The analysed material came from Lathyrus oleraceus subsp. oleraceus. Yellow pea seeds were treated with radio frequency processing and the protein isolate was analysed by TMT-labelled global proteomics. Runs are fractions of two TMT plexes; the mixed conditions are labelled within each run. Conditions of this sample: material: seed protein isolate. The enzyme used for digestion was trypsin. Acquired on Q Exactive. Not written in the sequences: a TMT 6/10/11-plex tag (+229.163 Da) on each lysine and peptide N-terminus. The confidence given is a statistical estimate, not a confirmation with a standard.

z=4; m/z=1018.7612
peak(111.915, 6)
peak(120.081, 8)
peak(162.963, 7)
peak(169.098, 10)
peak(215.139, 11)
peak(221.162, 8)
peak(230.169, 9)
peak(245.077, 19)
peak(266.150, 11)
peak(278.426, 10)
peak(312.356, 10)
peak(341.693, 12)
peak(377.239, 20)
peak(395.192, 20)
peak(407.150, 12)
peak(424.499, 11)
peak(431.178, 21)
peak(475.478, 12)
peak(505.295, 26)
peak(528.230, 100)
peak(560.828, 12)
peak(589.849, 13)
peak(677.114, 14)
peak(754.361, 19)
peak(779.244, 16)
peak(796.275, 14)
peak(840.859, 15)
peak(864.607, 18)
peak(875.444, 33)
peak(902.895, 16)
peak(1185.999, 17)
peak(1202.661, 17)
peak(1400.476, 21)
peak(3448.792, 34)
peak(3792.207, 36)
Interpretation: FQPESGLTLTSDGILGPFGSDLPEEGLDLSEIPPAED (low, 60%)
Peak identities:
* 431.178 = y4
* 528.230 = y5
* 377.239 = b1
* 505.295 = b2
* 875.444 = b6
* 1202.661 = b9
* 245.077 = y2-18
* 266.150 = internal PPA
* 395.192 = internal PPAE
* 120.081 = F immonium
* 230.169 = intact tag